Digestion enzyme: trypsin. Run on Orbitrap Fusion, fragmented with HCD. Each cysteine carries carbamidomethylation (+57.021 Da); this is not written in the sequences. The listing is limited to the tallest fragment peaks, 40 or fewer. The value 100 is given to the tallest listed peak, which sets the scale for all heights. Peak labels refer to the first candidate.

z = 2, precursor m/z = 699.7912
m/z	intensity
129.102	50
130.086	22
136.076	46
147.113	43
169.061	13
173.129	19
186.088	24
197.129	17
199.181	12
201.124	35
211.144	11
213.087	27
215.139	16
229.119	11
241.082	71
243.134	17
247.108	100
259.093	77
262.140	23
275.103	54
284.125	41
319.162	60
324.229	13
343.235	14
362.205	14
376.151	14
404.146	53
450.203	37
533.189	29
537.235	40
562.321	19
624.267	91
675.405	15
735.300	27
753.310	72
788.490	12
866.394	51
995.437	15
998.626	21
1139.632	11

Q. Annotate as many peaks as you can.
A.
147.113	y1 +K
262.140	y2 +D
319.162	y3 +G
450.203	y4 +M
537.235	y5 +S
624.267	y6 +S
753.310	y7 +E
866.394	y8 +L
995.437	y9 +E
275.103	b2 +[Gln->pyro-Glu]-QY
404.146	b3 +E
533.189	b4 +E
129.102	y1-H2O
130.086	y1-NH3
735.300	y7-H2O
247.108	a2
376.151	a3
215.139	EL-CO internal
241.082	EE-H2O internal
243.134	EL internal
259.093	EE internal
136.076	imm. Y

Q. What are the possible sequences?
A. [Gln->pyro-Glu]-QYEELESSMGDK - near certain
Probable co-eluting peptide: GQQSPIIISITNK/2 at m/z 699.90, with b2 186.088, y3 362.205, y5 562.321, y6 675.405, y7 788.490, y9 998.626